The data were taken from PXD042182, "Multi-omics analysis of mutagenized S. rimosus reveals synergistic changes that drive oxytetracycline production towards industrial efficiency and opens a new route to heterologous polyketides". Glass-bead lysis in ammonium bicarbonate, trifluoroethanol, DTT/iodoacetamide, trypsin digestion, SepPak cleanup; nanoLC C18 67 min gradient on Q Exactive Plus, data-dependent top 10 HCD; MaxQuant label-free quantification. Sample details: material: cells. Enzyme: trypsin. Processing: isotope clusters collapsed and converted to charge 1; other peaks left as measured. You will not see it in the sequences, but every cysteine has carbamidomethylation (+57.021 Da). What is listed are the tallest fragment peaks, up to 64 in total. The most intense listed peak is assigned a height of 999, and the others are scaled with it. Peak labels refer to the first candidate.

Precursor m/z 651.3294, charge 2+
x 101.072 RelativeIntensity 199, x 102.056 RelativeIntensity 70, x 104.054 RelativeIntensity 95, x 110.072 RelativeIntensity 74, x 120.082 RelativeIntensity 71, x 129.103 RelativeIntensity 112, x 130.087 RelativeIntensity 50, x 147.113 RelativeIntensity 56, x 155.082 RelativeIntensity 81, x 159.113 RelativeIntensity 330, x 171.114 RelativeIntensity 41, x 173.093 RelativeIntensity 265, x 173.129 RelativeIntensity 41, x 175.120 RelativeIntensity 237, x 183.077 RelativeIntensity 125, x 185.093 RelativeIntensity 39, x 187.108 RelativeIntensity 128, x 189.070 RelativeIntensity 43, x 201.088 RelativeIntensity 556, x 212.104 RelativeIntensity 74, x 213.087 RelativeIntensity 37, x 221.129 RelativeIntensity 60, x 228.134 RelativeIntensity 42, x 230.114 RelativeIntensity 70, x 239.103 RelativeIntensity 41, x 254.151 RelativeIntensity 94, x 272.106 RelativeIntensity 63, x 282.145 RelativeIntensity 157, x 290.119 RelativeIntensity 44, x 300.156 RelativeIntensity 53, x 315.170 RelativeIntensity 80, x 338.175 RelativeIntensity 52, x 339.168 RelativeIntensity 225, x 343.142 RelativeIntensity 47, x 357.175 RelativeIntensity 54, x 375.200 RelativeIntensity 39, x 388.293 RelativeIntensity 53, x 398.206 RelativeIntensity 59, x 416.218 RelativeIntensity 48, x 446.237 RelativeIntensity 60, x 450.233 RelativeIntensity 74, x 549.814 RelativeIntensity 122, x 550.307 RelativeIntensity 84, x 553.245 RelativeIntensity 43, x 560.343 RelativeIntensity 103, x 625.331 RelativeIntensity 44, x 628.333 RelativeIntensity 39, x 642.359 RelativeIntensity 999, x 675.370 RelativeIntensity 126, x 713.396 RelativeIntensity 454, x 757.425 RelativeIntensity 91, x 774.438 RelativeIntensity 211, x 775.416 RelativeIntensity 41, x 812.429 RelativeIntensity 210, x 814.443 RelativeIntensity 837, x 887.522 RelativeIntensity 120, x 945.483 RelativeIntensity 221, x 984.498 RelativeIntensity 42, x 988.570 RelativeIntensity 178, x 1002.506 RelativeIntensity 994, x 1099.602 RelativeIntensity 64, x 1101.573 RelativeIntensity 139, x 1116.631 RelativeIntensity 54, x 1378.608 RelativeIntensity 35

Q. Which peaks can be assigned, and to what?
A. y1 +R at 175.120 | y3 +AE at 375.200 | y4 +A at 446.237 | y6 +PV at 642.359 | y7 +A at 713.396 | y8 +T at 814.443 | y9 +M at 945.483 | y10 +G at 1002.506 | y11 +V at 1101.573 | b2 +EA at 201.088 | b3 +V at 300.156 | b4 +G at 357.175 | y6-NH3 at 625.331 | y10-H2O at 984.498 | b2-H2O at 183.077 | b3-H2O at 282.145 | b4-H2O at 339.168 | a1 at 102.056 | a2 at 173.093 | int. AV at 171.114 | int. GM at 189.070 | int. AVG at 228.134 | int. GMT-H2O at 272.106 | int. GMT at 290.119 | imm(M) at 104.054

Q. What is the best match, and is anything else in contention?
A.
1. EAVGMTAPVAAER (0.99)

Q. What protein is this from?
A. Helix-turn-helix domain protein (SRIMR7_20200, A0ABY3Z312), residues 23 to 35.